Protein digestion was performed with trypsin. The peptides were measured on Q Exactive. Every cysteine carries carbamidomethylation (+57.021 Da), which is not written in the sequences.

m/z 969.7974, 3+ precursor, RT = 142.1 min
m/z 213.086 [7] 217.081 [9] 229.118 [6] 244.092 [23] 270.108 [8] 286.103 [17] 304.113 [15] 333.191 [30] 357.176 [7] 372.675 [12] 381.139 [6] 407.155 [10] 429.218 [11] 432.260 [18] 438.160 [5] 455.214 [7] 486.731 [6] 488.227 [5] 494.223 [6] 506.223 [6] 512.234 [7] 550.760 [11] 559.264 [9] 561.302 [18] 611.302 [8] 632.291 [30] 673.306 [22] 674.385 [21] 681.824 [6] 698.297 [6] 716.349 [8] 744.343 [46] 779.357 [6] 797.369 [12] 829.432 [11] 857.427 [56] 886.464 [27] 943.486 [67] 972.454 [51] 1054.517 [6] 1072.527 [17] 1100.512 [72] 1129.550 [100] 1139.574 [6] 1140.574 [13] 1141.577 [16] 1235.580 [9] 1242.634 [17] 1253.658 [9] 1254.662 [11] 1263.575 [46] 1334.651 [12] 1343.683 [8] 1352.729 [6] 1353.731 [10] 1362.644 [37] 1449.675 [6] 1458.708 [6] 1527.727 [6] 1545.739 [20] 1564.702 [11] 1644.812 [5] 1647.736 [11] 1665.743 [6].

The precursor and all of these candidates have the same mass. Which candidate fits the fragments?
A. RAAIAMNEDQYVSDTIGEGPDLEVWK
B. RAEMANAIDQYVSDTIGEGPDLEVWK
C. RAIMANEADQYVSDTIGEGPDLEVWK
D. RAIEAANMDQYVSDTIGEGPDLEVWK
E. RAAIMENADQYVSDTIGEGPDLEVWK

The answer is B. Matched b and y ion counts: 26 for A, 31 for B, 26 for C, 26 for D and 26 for E.

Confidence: firm, 99%
What each peak is: y2 333.191, y3 432.260, y4 561.302, y5 674.385, y7 886.464, y8 943.486, y9 1072.527, y10 1129.550, y11 1242.634, y12 1343.683, y13 1458.708, y14 1545.739, y15 1644.812, b4 488.227, b5 559.264, b6 673.306, b7 744.343, b7 2+ 372.675, b8 857.427, b8 2+ 429.218, b9 972.454, b9 2+ 486.731, b10 1100.512, b10 2+ 550.760, b11 1263.575, b11 2+ 632.291, b12 1362.644, b12 2+ 681.824, b13 1449.675, b14 1564.702, b15 1665.743, y9-H2O 1054.517, y14-H2O 1527.727, b15-H2O 1647.736, a7 716.349, a8 829.432, a11 1235.580, a12 1334.651, internal PD 213.086, internal DT 217.081, internal ID 229.118, internal DQ 244.092, internal GPD 270.108, internal SDT-H2O 286.103, internal SDT 304.113, internal IDQ 357.176, internal DQY 407.155, internal PDLE 455.214, internal DQYV 506.223